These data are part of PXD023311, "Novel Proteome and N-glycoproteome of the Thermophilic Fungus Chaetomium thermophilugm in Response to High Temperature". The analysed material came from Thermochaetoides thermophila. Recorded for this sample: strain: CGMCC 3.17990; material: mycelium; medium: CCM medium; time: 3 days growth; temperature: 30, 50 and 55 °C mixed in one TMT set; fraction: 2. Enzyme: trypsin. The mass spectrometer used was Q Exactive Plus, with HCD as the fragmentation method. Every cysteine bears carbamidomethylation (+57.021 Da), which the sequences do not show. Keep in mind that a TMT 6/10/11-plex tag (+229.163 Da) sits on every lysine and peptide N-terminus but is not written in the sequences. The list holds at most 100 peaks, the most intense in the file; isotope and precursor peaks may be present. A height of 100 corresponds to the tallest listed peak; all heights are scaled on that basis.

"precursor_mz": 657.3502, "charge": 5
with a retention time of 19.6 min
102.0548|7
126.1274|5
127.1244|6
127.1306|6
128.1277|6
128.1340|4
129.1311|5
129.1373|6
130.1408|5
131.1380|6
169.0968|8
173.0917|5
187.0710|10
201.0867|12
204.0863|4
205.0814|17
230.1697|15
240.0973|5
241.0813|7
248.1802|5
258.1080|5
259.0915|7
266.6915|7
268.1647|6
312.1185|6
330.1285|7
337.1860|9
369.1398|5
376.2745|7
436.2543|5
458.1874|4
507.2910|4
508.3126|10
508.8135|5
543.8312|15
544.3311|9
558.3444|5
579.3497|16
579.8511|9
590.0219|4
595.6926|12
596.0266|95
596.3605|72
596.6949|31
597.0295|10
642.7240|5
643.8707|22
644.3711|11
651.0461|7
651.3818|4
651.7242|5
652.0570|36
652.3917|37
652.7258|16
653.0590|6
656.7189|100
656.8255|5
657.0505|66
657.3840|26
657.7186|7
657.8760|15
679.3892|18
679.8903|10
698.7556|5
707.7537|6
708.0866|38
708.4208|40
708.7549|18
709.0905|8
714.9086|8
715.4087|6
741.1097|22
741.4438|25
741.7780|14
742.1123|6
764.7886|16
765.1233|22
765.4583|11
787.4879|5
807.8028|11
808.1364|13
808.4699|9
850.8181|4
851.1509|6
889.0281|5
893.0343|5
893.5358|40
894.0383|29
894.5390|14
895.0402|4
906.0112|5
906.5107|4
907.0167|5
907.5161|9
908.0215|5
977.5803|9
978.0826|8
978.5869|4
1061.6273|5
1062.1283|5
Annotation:
- y2, 205.0814
- b5²⁺, 508.3126
- b6²⁺, 543.8312
- b7²⁺, 579.3497
- b8²⁺, 643.8707
- b9²⁺, 679.3892
- b10²⁺, 714.9086
- b11²⁺, 893.5358
- b11³⁺, 596.0266
- b13²⁺, 977.5803
- b13³⁺, 652.0570
- b15²⁺, 1061.6273
- b15³⁺, 708.0866
- b16³⁺, 741.1097
- b17³⁺, 764.7886
- b18³⁺, 807.8028
- b19³⁺, 850.8181
- y2-H2O, 187.0710
- y3-H2O, 258.1080
- int(PA), 169.0968
- int(AE-CO), 173.0917
- int(AE), 201.0867
- int(EE-H2O), 241.0813
- int(EE), 259.0915
- int(PAV), 268.1647
- int(AEE-H2O), 312.1185
- int(AEE), 330.1285
- int(PAPA), 337.1860
- int(PAPAV), 436.2543
- int(AEEQ), 458.1874
- int(PAPAVA), 507.2910
- imm. E, 102.0548
- cleaved tag, 230.1697
- tag reporter, 126.1274
- tag reporter, 127.1244
- tag reporter, 127.1306
- tag reporter, 128.1277
- tag reporter, 128.1340
- tag reporter, 129.1311
- tag reporter, 129.1373
- tag reporter, 130.1408
- tag reporter, 131.1380
- b5²⁺ iso1, 508.8135
- b6²⁺ iso1, 544.3311
- b7²⁺ iso1, 579.8511
- b11³⁺ iso1, 596.3605
- b11³⁺ iso2, 596.6949
- b11³⁺ iso3, 597.0295
- b8²⁺ iso1, 644.3711
- b13³⁺ iso1, 652.3917
- b13³⁺ iso2, 652.7258
- b13³⁺ iso3, 653.0590
- b9²⁺ iso1, 679.8903
- b15³⁺ iso1, 708.4208
- b15³⁺ iso2, 708.7549
- b15³⁺ iso3, 709.0905
- b10²⁺ iso1, 715.4087
- b16³⁺ iso1, 741.4438
- b16³⁺ iso2, 741.7780
- b16³⁺ iso3, 742.1123
- b17³⁺ iso1, 765.1233
- b17³⁺ iso2, 765.4583
- b18³⁺ iso1, 808.1364
- b18³⁺ iso2, 808.4699
- b19³⁺ iso1, 851.1509
- b11²⁺ iso1, 894.0383
- b11²⁺ iso2, 894.5390
- b11²⁺ iso3, 895.0402
- b13²⁺ iso1, 978.0826
- b13²⁺ iso2, 978.5869
- b15²⁺ iso1, 1062.1283
What it could be:
1) KAEVEAAEAAKPAPAVAEEQAEEADA | 99%
Modified residues: only the fixed ones | Molecular formula: C133[13C]12H235N32[15N]3O50 | Precursor mass error: -2.7 ppm | Explained intensity: 74% | Cleavages seen: 14 of 25 | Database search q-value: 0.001 | Protein match: beta-glucosidase (CTHT_0070390, G0SHK8) | Position in protein: 475-500 | Measured neutral mass: 3281.715 Da | Residues whose order the peaks leave open: K1-E5, P12-A13, P14-A15, Q20-A24, D25-A26